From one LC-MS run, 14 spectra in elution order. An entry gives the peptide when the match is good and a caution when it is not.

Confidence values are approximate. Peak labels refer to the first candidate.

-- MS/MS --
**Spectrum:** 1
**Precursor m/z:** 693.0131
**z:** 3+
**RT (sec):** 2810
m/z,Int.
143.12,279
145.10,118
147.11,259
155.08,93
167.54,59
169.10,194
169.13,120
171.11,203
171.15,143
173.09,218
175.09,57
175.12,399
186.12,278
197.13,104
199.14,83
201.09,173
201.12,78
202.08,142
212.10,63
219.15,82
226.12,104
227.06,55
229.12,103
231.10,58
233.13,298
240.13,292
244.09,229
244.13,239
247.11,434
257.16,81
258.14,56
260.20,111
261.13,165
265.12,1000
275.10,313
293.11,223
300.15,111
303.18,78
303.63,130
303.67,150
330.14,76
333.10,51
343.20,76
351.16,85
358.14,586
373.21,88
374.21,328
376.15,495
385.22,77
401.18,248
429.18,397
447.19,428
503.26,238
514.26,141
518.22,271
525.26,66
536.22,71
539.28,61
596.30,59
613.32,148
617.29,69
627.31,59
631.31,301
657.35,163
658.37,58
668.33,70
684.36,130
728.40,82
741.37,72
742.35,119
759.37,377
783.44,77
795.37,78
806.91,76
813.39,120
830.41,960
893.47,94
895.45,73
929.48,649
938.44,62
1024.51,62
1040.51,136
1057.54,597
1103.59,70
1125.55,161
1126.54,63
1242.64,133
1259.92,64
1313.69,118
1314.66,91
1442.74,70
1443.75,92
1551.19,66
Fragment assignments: 175.12: y(1) +R, 303.18: y(2) +Q, 374.21: y(3) +A, 503.26: y(4) +E, 631.31: y(5) +Q, 759.37: y(6) +Q, 830.41: y(7) +A, 929.48: y(8) +V, 1057.54: y(9) +Q, 1242.64: y(10) +K[Carbamidomethyl], 1313.69: y(11) +A, 657.35: y(11)++, 1442.74: y(12) +E, 806.91: y(14)++ +AV, 293.11: b(2) +EY, 742.35: y(6)-NH3, 1040.51: y(9)-NH3, 275.10: b(2)-H2O, 376.15: b(3)-H2O, 447.19: b(4)-H2O, 518.22: b(5)-H2O, 617.29: b(6)-H2O, 265.12: a(2), 143.12: int AV-CO, 145.10: int TA-CO, 155.08: int TA-H2O, 171.11: int AV, 173.09: int TA, 201.09: int EA, 201.12: int VE-CO, 226.12: int TAA-H2O, 229.12: int VE, 244.13: int TAA, 257.16: int AK[Carbamidomethyl], 300.15: int AVE, 343.20: int TAAV, 385.22: int AK[Carbamidomethyl]Q, 514.26: int EAK[Carbamidomethyl]Q, 1443.75: y(12) 13C
Assignment: EYTAAVEAK[Carbamidomethyl]QVAQQEAQR
Confidence: 90%

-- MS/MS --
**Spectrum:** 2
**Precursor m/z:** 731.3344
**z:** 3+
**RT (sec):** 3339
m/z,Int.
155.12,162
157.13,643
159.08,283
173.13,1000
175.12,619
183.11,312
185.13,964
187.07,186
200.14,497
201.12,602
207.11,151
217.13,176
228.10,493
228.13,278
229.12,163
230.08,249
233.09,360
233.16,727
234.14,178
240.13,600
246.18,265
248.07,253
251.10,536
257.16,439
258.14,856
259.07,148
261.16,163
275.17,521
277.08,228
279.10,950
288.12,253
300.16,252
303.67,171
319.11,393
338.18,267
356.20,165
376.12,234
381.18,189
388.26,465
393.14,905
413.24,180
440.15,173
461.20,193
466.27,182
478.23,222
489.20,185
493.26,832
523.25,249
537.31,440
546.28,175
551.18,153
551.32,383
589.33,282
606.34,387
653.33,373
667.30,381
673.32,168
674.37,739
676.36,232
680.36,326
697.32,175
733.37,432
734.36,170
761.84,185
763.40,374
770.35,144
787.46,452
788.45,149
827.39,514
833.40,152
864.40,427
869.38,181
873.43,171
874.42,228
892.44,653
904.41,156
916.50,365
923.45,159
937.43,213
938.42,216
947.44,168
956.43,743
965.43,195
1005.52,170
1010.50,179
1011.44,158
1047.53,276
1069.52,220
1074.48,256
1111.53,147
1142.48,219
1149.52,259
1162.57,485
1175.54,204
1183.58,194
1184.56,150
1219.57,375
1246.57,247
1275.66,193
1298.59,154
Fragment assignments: 275.17: y(2) +QK, 388.26: y(3) +L, 551.32: y(4) +Y, 680.36: y(5) +E, 827.39: y(6) +M[Oxidation], 956.43: y(7) +E, 1069.52: y(8) +L, 1183.58: y(9) +N, 1298.59: y(10) +D, 673.32: y(15)+++, 257.16: y(2)-H2O, 258.14: y(2)-NH3, 763.40: y(6)-CH4SO, 892.44: y(7)-CH4SO, 938.42: y(7)-H2O, 1005.52: y(8)-CH4SO
Assignment: SSN[Deamidated]RERYDNLEM[Oxidation]EYLQK
Confidence: 40%
Other candidates: SSNRERYDN[Deamidated]LEM[Oxidation]EYLQK (prob. 35%); SSNRERYDNLEM[Oxidation]EYLQK selected as M+1 (prob. 5%)
The 1 Da shift has two readings: isotope or deamidation.

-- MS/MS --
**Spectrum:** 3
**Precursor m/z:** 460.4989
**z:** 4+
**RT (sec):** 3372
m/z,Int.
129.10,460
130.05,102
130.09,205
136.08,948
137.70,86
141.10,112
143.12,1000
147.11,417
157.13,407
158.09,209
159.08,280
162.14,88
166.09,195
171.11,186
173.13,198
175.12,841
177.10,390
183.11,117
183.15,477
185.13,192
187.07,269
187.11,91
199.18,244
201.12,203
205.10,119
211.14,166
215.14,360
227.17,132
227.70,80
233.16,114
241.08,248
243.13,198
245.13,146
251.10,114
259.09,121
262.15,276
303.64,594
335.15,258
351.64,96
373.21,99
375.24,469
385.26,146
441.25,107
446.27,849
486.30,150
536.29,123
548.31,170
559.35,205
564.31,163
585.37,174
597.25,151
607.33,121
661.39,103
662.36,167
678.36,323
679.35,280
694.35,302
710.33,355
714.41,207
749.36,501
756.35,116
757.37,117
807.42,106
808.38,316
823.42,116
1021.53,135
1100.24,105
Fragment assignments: 175.12: y(1) +R, 262.15: y(2) +S, 375.24: y(3) +L, 446.27: y(4) +A, 559.35: y(5) +L, 536.29: b(4), 607.33: b(5) +A, 678.36: b(6) +A, 1021.53: b(9) +TLE, 158.09: y(1)-NH3, 245.13: y(2)-NH3, 823.42: b(15)-H2O++
Assignment: LREHAATLEEELALSR selected as M+1
Confidence: 99%

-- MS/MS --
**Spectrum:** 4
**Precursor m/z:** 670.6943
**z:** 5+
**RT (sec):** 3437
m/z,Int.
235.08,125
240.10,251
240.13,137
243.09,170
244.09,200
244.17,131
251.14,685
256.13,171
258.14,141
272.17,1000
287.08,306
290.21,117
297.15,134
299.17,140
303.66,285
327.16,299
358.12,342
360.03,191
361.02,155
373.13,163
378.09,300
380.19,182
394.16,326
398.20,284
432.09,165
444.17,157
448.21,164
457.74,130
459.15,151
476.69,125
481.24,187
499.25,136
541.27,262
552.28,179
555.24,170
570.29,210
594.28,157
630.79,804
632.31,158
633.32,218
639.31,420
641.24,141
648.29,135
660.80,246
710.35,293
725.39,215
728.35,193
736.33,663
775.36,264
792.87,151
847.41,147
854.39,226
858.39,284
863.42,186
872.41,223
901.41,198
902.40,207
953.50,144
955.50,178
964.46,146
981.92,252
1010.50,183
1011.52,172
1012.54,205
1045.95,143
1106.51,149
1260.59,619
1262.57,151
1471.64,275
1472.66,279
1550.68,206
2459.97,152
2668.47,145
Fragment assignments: 858.39: y(6), 1106.51: y(8) +TF, 1260.59: y(10) +PG, 630.79: y(10)++, 736.33: y(12)++ +PN, 901.41: y(15)++ +GC[Carbamidomethyl]L, 256.13: b(3) +TPG, 327.16: b(4) +A, 398.20: b(5) +A, 499.25: b(6) +T, 570.29: b(7) +A, 728.35: b(9) +SA, 872.41: b(11) +SG, 380.19: b(5)-H2O, 481.24: b(6)-H2O, 552.28: b(7)-H2O, 639.31: b(8)-H2O, 710.35: b(9)-H2O, 854.39: b(11)-H2O, 299.17: a(4), 244.09: int DGA, 297.15: int PGAA, 373.13: int AEDG, 378.09: int C[Carbamidomethyl]GC[Carbamidomethyl]
Assignment: TPGAATASASGAAEDGAC[Carbamidomethyl]GC[Carbamidomethyl]LPNPGTFEEC[Carbamidomethyl]HRK selected as M+2
Confidence: 80%
Other candidates: TPGAATASASGAAEDGAC[Carbamidomethyl]GC[Carbamidomethyl]LPN[Deamidated]PGTFEEC[Carbamidomethyl]HRK selected as M+1 (prob. 10%)
The 1 Da shift has two readings: isotope or deamidation.

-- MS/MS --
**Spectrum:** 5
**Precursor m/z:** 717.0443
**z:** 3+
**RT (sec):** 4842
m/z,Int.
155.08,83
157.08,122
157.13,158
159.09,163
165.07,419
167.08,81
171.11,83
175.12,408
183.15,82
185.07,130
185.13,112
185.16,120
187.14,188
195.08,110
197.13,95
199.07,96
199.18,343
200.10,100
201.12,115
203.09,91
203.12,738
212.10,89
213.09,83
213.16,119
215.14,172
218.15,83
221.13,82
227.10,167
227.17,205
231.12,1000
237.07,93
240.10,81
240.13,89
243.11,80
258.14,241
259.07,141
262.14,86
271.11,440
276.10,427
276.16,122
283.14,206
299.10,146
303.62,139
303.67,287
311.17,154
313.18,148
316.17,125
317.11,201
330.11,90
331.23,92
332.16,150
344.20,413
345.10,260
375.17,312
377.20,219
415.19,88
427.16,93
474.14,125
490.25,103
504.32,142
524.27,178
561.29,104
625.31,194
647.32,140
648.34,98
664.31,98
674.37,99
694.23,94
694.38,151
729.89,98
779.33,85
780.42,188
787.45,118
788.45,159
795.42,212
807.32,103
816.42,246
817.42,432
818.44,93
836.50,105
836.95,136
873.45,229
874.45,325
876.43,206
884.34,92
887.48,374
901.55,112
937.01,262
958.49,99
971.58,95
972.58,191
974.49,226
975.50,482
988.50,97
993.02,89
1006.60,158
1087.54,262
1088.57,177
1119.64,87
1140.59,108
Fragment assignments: 175.12: y(1) +R, 729.89: y(12)++, 780.42: y(13)++ +T, 836.95: y(14)++ +I, 887.48: y(15)++ +T, 937.01: y(16)++ +V, 276.10: b(2) +M[Oxidation]Q, 375.17: b(3) +V, 1088.57: b(10), 1140.59: y(9)-NH3, 212.10: b(2)-CH4SO, 259.07: b(2)-NH3, 311.17: b(3)-CH4SO, 974.49: b(9)-NH3, 975.50: b(9)-NH3 13C
Assignment: M[Oxidation]QVTITLTSPIIREENMR selected as M+1
Confidence: 90%

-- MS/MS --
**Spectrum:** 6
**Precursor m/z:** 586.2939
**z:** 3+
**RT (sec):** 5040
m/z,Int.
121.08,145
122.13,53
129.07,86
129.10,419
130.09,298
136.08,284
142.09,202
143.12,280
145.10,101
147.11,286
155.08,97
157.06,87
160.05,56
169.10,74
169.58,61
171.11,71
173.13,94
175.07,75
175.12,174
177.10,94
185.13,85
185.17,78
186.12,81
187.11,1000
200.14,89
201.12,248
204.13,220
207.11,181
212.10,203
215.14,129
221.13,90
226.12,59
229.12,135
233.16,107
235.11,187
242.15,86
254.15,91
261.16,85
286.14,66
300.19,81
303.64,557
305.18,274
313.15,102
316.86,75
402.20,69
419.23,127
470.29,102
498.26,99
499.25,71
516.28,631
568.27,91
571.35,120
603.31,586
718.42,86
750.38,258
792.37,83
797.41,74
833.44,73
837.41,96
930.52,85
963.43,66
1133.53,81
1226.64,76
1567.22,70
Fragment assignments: 147.11: y(1) +K, 204.13: y(2) +G, 305.18: y(3) +T, 419.23: y(4) +N, 516.28: y(5) +P, 603.31: y(6) +S, 750.38: y(7) +F, 837.41: y(8) +S, 171.11: b(2) +GL, 470.29: b(4) +K[Carboxymethyl]L, 571.35: b(5) +T, 718.42: b(6) +F, 833.44: b(7) +D, 129.10: y(1)-H2O, 130.09: y(1)-NH3, 186.12: y(2)-H2O, 187.11: y(2)-NH3, 402.20: y(4)-NH3, 498.26: y(5)-H2O, 499.25: y(5)-NH3, 143.12: a(2), 157.06: int SS-H2O, 175.07: int SS, 207.11: int SF-CO, 212.10: int PN, 215.14: int LT, 235.11: int SF, 300.19: int LK[Carboxymethyl], 313.15: int PNT
Assignment: GLK[Carboxymethyl]LTFDSSFSPNTGK
Confidence: 65%

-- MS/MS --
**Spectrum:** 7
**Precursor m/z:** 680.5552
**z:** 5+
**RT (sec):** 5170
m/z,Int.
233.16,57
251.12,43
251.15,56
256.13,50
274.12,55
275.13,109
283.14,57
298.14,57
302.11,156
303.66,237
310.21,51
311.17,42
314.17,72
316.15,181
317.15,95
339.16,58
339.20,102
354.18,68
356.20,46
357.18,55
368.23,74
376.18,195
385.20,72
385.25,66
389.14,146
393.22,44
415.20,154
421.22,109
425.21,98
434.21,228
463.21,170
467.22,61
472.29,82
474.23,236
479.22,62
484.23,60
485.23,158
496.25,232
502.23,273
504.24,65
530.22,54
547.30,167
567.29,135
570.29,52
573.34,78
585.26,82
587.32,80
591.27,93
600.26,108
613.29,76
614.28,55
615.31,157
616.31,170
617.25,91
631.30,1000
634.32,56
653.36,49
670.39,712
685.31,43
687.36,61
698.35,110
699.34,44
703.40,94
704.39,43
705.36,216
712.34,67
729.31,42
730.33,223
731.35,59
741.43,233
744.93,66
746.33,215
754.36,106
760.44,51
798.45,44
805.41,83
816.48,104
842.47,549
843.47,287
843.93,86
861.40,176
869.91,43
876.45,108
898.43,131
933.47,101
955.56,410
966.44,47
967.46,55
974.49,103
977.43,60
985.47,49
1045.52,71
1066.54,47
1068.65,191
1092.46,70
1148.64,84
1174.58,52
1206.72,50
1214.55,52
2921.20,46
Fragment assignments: 385.25: y(3) +PLR, 472.29: y(4) +S, 573.34: y(5) +T, 670.39: y(6) +P, 741.43: y(7) +A, 842.47: y(8) +T, 955.56: y(9) +L, 1068.65: y(10) +L, 744.93: y(14)++, 587.32: y(17)+++ +VGD, 434.21: b(4), 547.30: b(5) +L, 634.32: b(6) +S, 705.36: b(7) +A, 933.47: b(9) +LD, 368.23: y(3)-NH3, 653.36: y(6)-NH3, 616.31: b(6)-H2O, 687.36: b(7)-H2O, 298.14: int DLS-H2O, 316.15: int DLS, 339.20: int PQL, 357.18: int APTS, 421.22: int PSVH
Assignment: HAPQLSALDLSHC[Carbamidomethyl]AHVGDPSVHLLTAPTSPLR selected as M+1
Confidence: 90%

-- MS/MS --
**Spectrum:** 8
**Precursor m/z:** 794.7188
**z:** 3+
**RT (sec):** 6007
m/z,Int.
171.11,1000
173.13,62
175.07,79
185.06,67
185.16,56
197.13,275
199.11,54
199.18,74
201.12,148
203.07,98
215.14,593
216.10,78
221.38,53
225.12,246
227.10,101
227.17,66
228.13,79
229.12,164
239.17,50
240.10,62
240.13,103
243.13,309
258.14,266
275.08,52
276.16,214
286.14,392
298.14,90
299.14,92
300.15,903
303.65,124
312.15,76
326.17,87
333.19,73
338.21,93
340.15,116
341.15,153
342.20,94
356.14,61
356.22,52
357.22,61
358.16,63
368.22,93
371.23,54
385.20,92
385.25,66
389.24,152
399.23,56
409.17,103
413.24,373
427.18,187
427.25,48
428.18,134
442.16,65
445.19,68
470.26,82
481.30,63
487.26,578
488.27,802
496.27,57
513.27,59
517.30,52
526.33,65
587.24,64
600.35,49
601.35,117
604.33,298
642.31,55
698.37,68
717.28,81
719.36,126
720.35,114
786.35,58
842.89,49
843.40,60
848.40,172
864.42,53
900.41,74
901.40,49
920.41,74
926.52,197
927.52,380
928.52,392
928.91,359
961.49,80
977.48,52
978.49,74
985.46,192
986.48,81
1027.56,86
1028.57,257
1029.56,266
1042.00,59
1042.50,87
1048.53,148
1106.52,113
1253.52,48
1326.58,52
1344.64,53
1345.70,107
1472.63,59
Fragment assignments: no ion series assigned
Assignment: no reliable match

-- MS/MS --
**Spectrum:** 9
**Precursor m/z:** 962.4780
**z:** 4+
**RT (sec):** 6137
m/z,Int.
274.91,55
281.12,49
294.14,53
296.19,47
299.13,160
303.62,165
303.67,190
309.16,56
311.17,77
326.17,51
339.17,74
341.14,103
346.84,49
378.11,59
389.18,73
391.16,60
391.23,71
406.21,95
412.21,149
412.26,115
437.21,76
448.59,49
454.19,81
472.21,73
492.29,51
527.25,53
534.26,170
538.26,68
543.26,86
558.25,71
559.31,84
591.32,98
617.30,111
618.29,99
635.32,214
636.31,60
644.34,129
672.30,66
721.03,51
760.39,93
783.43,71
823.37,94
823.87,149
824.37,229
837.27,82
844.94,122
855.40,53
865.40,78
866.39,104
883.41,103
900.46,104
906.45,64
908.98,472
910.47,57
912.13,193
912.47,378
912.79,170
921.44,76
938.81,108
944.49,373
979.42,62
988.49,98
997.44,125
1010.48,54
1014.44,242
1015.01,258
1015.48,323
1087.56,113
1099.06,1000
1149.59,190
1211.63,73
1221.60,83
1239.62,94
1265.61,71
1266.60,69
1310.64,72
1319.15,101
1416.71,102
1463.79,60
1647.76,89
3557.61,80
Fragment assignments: 559.31: y(5), 844.94: y(15)++, 908.98: y(16)++ +Q, 1015.01: y(18)++ +PD, 1099.06: y(20)++ +PA, 1149.59: y(21)++ +T, 1319.15: y(24)++ +PNQ, 912.13: y(25)+++ +P, 944.49: y(26)+++ +P, 472.21: b(4), 883.41: b(8), 1014.44: b(9) +M, 900.46: y(16)-NH3++, 1310.64: y(24)-NH3++, 339.17: b(3)-H2O, 454.19: b(4)-H2O, 865.40: b(8)-H2O, 866.39: b(8)-NH3, 997.44: b(9)-NH3, 281.12: int PSN-H2O, 299.13: int PSN, 309.16: int PPN, 326.17: int LDP, 341.14: int PDQ, 406.21: int PPPN, 437.21: int PPNQ, 534.26: int PPPNQ, 538.26: int PPNQT, 912.47: y(25)+++ 13C
Assignment: ENLDPSNLMPPPNQTPAPDQPFALSTVREESSIPR selected as M+2
Confidence: 85%

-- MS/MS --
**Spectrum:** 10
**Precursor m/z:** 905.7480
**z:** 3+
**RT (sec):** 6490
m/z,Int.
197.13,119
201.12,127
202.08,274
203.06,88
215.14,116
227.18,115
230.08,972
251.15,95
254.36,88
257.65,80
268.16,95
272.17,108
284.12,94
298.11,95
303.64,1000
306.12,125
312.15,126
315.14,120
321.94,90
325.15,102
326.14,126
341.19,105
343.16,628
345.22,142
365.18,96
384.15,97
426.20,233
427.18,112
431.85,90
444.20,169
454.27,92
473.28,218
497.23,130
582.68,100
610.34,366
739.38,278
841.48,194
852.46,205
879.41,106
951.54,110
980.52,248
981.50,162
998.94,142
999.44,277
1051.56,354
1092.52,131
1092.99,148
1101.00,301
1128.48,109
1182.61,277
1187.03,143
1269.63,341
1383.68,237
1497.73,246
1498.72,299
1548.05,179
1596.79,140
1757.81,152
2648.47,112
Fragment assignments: 345.22: y(3) +AVR, 473.28: y(4) +Q, 610.34: y(5) +H, 739.38: y(6) +E, 852.46: y(7) +L, 980.52: y(8) +Q, 1051.56: y(9) +A, 1182.61: y(10) +M, 1269.63: y(11) +S, 1383.68: y(12) +N, 1498.72: y(13) +N[Deamidated], 1757.81: y(15) +C[Carbamidomethyl]V, 879.41: y(15)++, 1101.00: y(18)++ +WQE, 1187.03: y(20)++ +TA, 230.08: b(2) +ND, 343.16: b(3) +I, 444.20: b(4) +T, 998.94: y(17)-H2O++, 999.44: y(17)-NH3++, 325.15: b(3)-H2O, 326.14: b(3)-NH3, 426.20: b(4)-H2O, 427.18: b(4)-NH3, 497.23: b(5)-H2O, 202.08: a(2), 197.13: int IT-H2O, 215.14: int IT
Assignment: NDITAWQEC[Carbamidomethyl]VN[Deamidated]NSMAQLEHQAVR
Confidence: 70%
Other candidates: NDITAWQ[Deamidated]EC[Carbamidomethyl]VNNSMAQLEHQAVR (prob. 15%); NDITAWQEC[Carbamidomethyl]VNN[Deamidated]SMAQLEHQAVR (prob. 5%)
Localization is not certain.

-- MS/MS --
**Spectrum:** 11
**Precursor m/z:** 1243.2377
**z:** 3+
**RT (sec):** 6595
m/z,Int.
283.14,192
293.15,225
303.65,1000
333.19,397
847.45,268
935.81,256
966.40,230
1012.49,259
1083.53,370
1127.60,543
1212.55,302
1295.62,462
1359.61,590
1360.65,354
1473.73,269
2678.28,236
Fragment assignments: 333.19: y(2) +WK, 1012.49: y(8), 1083.53: y(9) +A, 1212.55: y(10) +E, 966.40: b(8)
Assignment: YNGKDEVC[Carbamidomethyl]LTLYGDGAAN[Deamidated]QGQIFEAYNM[Oxidation]AALWK
Confidence: 30%
Other candidates: YNGKDEVC[Carbamidomethyl]LTLYGDGAANQGQIFEAYNM[Oxidation]AALWK selected as M+1 (prob. 15%); YNGKDEVC[Carbamidomethyl]LTLYGDGAANQ[Deamidated]GQIFEAYNM[Oxidation]AALWK (prob. 5%); YNGKDEVC[Carbamidomethyl]LTLYGDGAANQGQ[Deamidated]IFEAYNM[Oxidation]AALWK (prob. 5%)
The 1 Da shift has two readings: isotope or deamidation.

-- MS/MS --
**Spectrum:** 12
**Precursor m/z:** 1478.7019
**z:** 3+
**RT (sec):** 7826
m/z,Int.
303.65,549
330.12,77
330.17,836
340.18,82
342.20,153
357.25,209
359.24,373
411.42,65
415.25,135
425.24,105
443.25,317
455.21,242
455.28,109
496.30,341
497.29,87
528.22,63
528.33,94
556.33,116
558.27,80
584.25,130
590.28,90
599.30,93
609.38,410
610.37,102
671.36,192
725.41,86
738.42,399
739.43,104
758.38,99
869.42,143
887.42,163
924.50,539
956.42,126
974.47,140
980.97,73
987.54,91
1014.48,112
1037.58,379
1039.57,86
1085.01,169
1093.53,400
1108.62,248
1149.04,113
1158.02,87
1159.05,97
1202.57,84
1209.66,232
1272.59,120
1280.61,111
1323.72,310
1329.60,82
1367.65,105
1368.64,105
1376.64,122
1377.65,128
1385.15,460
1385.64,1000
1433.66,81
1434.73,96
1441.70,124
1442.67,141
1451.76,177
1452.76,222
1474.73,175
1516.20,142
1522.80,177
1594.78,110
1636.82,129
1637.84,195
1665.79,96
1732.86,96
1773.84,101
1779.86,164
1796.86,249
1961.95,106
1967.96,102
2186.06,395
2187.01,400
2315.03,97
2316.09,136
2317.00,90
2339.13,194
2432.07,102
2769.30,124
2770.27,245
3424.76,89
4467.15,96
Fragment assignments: 359.24: y(3) +ALR, 496.30: y(4) +H, 609.38: y(5) +L, 738.42: y(6) +E, 924.50: y(7) +W, 1037.58: y(8) +L, 1108.62: y(9) +A, 1209.66: y(10) +T, 1323.72: y(11) +N, 1451.76: y(12) +Q, 1522.80: y(13) +A, 1637.84: y(14) +N[Deamidated], 980.97: y(16)++ +YC[Carbamidomethyl], 2187.01: y(18) +PE, 2316.09: y(19) +E, 1272.59: y(21)++ +LD, 2770.27: y(23) +PE, 1385.64: y(23)++, 1665.79: y(29)++, 330.17: b(3) +TDL, 443.25: b(4) +L, 556.33: b(5) +L, 671.36: b(6) +D, 887.42: b(8) +SE, 974.47: b(9) +S, 1434.73: y(12)-NH3, 1779.86: y(15)-H2O, 1085.01: y(18)-H2O++, 1376.64: y(23)-H2O++, 1433.66: y(24)-NH3++, 425.24: b(4)-H2O, 869.42: b(8)-H2O, 415.25: a(4), 528.33: a(5), 340.18: int LPE, 342.20: int DLL, 455.21: int PELD, 584.25: int PELDE, 1452.76: y(12) 13C
Assignment: TDLLLDSESQGSGVFLPELDEPEYC[Carbamidomethyl]N[Deamidated]AQNTALWELHALR selected as M+2
Confidence: 65%
Other candidates: TDLLLDSESQGSGVFLPELDEPEYC[Carbamidomethyl]NAQNTALWELHALR selected as M+3 (prob. 10%); TDLLLDSESQ[Deamidated]GSGVFLPELDEPEYC[Carbamidomethyl]NAQNTALWELHALR selected as M+2 (prob. 10%)
The 1 Da shift has two readings: isotope or deamidation.

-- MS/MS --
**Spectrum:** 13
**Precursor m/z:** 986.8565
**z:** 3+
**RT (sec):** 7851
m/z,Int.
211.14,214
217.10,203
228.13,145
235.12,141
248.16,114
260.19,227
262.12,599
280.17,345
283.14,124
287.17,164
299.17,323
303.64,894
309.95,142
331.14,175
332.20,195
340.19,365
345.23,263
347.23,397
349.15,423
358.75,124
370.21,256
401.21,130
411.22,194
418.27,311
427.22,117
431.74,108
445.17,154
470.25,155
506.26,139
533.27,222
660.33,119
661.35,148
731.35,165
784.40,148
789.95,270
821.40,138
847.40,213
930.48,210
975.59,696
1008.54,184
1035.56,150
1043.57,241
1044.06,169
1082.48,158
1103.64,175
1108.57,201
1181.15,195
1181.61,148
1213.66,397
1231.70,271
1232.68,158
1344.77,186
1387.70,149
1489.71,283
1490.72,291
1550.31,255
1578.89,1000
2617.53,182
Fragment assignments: 260.19: y(2) +LK, 347.23: y(3) +S, 418.27: y(4) +A, 975.59: y(9), 1103.64: y(10) +Q, 1231.70: y(11) +Q, 1344.77: y(12) +L, 1578.89: y(14) +PH, 789.95: y(14)++, 1043.57: y(19)++, 332.20: b(3) +AIF, 533.27: b(5) +NS, 331.14: int FNS-H2O, 340.19: int PLE, 349.15: int FNS, 370.21: int LQQ, 411.22: int PLEA
Assignment: AIFNSPLEAAM[Oxidation]AFPHLQQPSFLLASLK selected as M+1
Confidence: 85%

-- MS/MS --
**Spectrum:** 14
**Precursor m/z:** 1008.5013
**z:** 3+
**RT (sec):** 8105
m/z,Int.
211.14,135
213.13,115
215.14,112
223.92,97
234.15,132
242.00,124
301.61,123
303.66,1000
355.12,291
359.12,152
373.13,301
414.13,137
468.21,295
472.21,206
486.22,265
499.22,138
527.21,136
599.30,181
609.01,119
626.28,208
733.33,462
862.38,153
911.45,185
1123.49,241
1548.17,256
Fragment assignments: 234.15: y(2) +SK, 733.33: y(7), 862.38: y(8) +E, 1123.49: y(10) +FN, 359.12: b(3) +EDN, 472.21: b(4) +L
Assignment: EDNLLGTTC[Carbamidomethyl]LIATAVITLFNEPSAEDSK selected as M+1
Confidence: 60%

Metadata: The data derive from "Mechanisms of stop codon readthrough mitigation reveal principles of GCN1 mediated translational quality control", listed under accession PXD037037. The study's record names Caenorhabditis elegans and Homo sapiens. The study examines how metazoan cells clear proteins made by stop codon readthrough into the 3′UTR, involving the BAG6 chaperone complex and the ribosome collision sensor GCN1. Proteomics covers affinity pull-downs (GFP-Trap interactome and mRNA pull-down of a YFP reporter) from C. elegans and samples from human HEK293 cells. Protein digestion was performed with trypsin. Instrument: Q Exactive HF (fragmentation by HCD).